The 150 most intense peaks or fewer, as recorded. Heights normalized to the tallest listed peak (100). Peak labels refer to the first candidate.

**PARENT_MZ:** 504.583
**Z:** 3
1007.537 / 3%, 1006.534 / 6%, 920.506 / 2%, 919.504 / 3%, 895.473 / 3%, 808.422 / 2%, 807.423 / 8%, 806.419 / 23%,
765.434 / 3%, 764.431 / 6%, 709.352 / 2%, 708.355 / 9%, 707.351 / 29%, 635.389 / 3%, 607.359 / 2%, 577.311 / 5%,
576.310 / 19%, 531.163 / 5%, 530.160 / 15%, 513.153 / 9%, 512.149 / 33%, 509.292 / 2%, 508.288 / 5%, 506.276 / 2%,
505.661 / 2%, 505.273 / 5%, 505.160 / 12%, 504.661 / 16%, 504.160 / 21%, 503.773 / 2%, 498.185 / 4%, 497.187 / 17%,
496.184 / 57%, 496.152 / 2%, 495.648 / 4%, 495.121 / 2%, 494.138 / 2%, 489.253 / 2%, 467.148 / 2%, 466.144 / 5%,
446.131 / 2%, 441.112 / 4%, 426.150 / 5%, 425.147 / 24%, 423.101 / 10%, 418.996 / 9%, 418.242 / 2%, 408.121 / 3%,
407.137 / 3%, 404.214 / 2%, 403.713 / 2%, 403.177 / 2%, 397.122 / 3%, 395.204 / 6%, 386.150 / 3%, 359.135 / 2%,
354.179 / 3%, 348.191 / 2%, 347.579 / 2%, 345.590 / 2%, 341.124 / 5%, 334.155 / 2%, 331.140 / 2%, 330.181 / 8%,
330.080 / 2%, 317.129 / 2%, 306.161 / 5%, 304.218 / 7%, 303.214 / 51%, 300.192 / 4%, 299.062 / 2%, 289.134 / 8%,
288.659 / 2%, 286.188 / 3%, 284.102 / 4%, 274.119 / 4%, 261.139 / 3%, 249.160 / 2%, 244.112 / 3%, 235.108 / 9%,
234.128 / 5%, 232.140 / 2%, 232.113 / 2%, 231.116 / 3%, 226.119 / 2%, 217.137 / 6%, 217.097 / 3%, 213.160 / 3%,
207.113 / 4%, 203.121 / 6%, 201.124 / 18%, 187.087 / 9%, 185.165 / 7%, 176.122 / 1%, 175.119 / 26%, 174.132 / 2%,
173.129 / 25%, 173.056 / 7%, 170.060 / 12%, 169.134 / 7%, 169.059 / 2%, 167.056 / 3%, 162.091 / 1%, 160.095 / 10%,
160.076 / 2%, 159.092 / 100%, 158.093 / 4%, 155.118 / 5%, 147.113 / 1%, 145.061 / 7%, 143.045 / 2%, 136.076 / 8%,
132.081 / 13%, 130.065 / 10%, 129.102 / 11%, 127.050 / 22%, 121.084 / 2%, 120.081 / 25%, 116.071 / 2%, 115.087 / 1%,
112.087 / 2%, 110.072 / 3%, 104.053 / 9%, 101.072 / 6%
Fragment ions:
- 104.053: imm. M
- 112.087: imm. R-NH3
- 120.081: imm. F
- 121.084: imm. F+i
- 145.061: a2
- 158.093: y1-NH3
- 159.092: imm. W
- 160.095: imm. W+i
- 173.056: b2
- 173.129: internal SI-CO
- 174.132: internal SI-CO+i
- 175.119: y1
- 176.122: y1+i
- 185.165: internal IV-CO
- 201.124: internal SI
- 203.121: internal VM-CO
- 207.113: internal FS-CO
- 213.160: internal IV
- 217.097: internal FS-H2O
- 231.116: internal VM
- 235.108: internal FS
- 286.188: y2-NH3
- 288.659: y5²⁺
- 300.192: internal SIV
- 303.214: y2
- 304.218: y2+i
- 306.161: internal WF-CO
- 330.181: internal FSI-H2O
- 331.140: a3
- 334.155: internal WF
- 341.124: b3-H2O
- 348.191: internal FSI
- 354.179: y6²⁺
- 359.135: b3
- 395.204: y7-NH3²⁺
- 403.713: y7²⁺
- 404.214: y7²⁺+i
- 418.242: y3
- 576.310: y5
- 577.311: y5+i
- 707.351: y6
- 708.355: y6+i
- 709.352: y6+2i
- 806.419: y7
- 807.423: y7+i
- 808.422: y7+2i
- 919.504: y8
- 920.506: y8+i
- 1006.534: y9
- 1007.537: y9+i
Proposed sequence: GDWFSIVMASDKR (confident)
PTMs: none
Chemical formula: C67H102N18O20S
Theoretical neutral mass: 1510.7238 Da
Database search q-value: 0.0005
Observed mass: 1510.727 Da
Order taken from the database: G1-D2, A9-S10

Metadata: Sampled organism(s): Rattus norvegicus. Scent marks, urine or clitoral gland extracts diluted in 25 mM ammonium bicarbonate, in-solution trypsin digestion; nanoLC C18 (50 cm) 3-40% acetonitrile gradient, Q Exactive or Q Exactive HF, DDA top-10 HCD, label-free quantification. Sample conditions: method: nanoLC-MS/MS, data-dependent acquisition, label-free. The protease used was trypsin.